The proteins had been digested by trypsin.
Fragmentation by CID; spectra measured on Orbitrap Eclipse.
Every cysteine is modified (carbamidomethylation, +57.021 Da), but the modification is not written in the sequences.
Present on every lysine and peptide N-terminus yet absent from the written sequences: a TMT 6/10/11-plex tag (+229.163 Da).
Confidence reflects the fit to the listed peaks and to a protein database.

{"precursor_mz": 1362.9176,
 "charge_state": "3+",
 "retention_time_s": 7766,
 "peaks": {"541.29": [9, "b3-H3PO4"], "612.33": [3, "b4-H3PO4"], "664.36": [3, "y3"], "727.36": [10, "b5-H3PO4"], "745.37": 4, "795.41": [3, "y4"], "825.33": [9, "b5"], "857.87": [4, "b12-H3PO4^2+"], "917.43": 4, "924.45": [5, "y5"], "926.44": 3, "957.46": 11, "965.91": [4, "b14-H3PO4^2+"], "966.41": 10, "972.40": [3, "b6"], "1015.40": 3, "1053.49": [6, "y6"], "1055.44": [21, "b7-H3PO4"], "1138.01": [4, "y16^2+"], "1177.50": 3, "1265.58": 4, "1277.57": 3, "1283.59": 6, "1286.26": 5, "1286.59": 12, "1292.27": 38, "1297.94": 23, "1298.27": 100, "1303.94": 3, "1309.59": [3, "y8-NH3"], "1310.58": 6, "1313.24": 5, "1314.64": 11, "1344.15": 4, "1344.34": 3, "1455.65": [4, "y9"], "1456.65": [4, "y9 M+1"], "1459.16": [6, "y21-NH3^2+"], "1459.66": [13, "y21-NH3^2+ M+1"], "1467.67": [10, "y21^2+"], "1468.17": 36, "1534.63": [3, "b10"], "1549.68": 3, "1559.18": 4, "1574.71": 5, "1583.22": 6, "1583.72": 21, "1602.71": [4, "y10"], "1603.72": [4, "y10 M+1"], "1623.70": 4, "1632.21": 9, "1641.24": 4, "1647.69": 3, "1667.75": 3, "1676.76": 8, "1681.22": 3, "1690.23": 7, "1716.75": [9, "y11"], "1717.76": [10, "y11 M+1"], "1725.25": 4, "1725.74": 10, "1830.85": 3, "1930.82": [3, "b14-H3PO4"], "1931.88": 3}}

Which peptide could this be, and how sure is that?
  NNT(+79.97)ADFT(+79.97)PQRYDTDQTINFECIEEMCQK (99%)

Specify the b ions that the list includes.
b5, b6 and b10.

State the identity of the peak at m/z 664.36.
Peak at m/z 664.36, assigned y3: the last 3 residues (CQK), charge 1+.

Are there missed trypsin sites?
1 found, after R10.

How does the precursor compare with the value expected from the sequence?
Using the theoretical m/z of 1362.9169, one obtains an error of +0.5 ppm.